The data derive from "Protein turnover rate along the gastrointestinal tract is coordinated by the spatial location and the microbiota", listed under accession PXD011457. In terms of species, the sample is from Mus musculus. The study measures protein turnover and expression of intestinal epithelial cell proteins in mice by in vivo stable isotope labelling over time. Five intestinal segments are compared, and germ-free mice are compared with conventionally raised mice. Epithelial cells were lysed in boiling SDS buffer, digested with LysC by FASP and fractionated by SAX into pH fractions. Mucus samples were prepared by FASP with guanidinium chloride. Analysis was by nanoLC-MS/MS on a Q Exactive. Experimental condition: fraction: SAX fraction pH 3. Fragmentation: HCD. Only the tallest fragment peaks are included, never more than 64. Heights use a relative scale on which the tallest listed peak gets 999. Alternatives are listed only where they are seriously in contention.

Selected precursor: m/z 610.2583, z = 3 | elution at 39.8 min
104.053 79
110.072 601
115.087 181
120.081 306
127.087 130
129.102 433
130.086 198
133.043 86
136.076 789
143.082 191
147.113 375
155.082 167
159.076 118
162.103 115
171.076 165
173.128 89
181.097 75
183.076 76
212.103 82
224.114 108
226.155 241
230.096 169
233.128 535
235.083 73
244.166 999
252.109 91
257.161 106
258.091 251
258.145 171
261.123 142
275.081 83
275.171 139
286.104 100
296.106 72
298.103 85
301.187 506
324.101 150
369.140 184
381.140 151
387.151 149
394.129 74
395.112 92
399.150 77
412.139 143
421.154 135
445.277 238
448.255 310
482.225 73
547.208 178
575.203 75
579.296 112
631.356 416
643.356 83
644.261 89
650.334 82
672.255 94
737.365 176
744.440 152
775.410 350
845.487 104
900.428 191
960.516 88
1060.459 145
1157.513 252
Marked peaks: 104.053 (immonium M), 110.072 (immonium H), 120.081 (immonium F), 127.087 (int(GP-28)), 129.102 (y(1)-18), 130.086 (y(1)-17), 133.043 (immonium C(cam)), 136.076 (immonium Y), 147.113 (y(1)), 155.082 (int(GP)), 159.076 (int(SA)), 224.114 (int(NH-28)), 226.155 (y(2)-18), 230.096 (int(PC(+57.02)-28)), 233.128 (a(2)), 244.166 (y(2)), 252.109 (int(NH)), 258.091 (int(PC(+57.02))), 261.123 (b(2)), 275.081 (int(C(+57.02)N)), 296.106 (int(YC(+57.02)-28)), 301.187 (y(3)), 324.101 (int(YC(+57.02))), 412.139 (int(C(+57.02)NH)), 421.154 (b(3)), 448.255 (y(4)), 575.203 (int(YC(+57.02)NH)), 579.296 (y(5)), 644.261 (a(5)), 650.334 (y(6)), 672.255 (b(5)), 737.365 (y(7)), 900.428 (y(8)), 1060.459 (y(9)), 1157.513 (y(10))
Proposed peptide: PYC(+57.02)NHPC(+57.02)YSAMFGPK
Match confidence: 0.99
Mods: carbamidomethylation on C3 and carbamidomethylation on C7; Elemental formula: C81H113N21O22S3; Error: -0.0 ppm; Bond coverage: 12 of 14; Source protein: Cysteine-rich protein 1 (Crip1, P63254); Location: 50-64; Neutral mass: 1827.753 Da; Residues the ladder does not order: P1-Y2, N4-H5